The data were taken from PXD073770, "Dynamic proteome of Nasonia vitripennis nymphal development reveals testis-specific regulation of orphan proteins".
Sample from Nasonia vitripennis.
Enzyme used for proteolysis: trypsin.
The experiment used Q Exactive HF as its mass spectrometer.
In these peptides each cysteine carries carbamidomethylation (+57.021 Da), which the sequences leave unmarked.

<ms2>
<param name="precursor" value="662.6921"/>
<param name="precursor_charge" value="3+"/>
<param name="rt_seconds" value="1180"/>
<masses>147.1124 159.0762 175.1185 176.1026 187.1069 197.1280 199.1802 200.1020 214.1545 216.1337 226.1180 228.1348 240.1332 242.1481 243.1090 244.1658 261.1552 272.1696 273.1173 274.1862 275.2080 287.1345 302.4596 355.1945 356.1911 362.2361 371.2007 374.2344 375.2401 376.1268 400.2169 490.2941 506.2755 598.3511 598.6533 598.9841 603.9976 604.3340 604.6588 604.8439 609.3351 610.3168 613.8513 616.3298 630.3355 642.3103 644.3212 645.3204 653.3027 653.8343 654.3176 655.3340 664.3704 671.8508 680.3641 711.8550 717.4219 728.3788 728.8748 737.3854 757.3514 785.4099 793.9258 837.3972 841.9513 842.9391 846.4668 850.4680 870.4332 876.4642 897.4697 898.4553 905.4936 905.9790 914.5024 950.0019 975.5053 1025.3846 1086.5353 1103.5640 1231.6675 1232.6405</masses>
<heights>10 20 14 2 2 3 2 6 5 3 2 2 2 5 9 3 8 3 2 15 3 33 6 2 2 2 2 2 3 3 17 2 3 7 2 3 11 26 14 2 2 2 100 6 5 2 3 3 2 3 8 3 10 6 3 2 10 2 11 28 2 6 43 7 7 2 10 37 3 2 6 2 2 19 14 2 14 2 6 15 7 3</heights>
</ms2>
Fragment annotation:
* 147.1124 = y1
* 159.0762 = b2
* 200.1020 = internal AQ
* 214.1545 = internal QL-CO
* 216.1337 = internal SK
* 228.1348 = internal IN
* 242.1481 = internal QL
* 243.1090 = internal NQ
* 275.2080 = y2
* 287.1345 = b3
* 356.1911 = internal INQ
* 362.2361 = y3
* 371.2007 = internal NQK
* 400.2169 = b4
* 490.2941 = y4
* 506.2755 = b9^2
* 604.3340 = y5
* 609.3351 = b6-H2O
* 610.3168 = b6-NH3
* 616.3298 = y10^2
* 671.8508 = y11-NH3^2
* 680.3641 = y11^2
* 717.4219 = y6
* 728.3788 = y12-H2O^2
* 728.8748 = y12-NH3^2
* 737.3854 = y12^2
* 785.4099 = y13-NH3^2
* 793.9258 = y13^2
* 841.9513 = y14-NH3^2
* 846.4668 = y7
* 850.4680 = y14^2
* 905.4936 = y15-H2O^2
* 905.9790 = y15-NH3^2
* 914.5024 = y15^2
* 975.5053 = y8
* 1086.5353 = y9-NH3
* 1103.5640 = y9
* 1231.6675 = y10
Peptide: SAQLINQKQEEINQSKK
ID confidence: near certain, 99%
PTMs: none; Formula: C83H144N26O30; Explained intensity: 59%; Source protein: Trichohyalin (100123358, A0A7M7IVG6); Position in protein: 1474-1490; Organism: Nasonia vitripennis; Observed mass: 1985.054 Da; Order not shown by the fragments: S1-A2